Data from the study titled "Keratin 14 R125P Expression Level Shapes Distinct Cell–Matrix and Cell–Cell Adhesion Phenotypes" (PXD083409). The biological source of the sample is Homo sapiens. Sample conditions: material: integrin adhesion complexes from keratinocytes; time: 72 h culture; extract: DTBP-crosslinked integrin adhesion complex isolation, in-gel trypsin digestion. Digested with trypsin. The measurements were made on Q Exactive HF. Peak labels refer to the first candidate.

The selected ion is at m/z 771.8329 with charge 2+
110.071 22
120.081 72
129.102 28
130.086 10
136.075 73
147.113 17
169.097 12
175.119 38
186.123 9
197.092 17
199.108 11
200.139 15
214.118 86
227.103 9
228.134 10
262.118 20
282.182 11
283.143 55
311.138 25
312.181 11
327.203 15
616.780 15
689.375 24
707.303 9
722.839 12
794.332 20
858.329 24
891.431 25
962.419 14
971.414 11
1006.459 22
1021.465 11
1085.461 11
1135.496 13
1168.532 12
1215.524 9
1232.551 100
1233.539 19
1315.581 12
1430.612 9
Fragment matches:
147.113: y(1)+ +K
858.329: y(7)+
971.414: y(8)+ +L
1085.461: y(9)+ +N
311.138: b(2)+ +YF
129.102: y(1)-H2O+
130.086: y(1)-NH3+
707.303: y(6)-CH4SO+
794.332: y(7)-CH4SO+
1021.465: y(9)-CH4SO+
1168.532: y(10)-CH4SO+
283.143: a(2)+
200.139: internal NL-CO
228.134: internal NL
262.118: internal FN
120.081: Imm-F
136.075: Imm-Y
Possible identities:
1) YFFNLSSM[+15.9949]TC[+57.0215]EK - 90%
Mods: oxidation on M8 and carbamidomethylation on C10 | Molecular formula: C68H99N15O22S2 | Mass error: -1.2 ppm | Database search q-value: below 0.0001 | Source protein: Tissue factor pathway inhibitor 2 (TFPI2, P48307) | Protein positions: 113-124 | Taxon: Homo sapiens | Precursor neutral mass: 1541.651 Da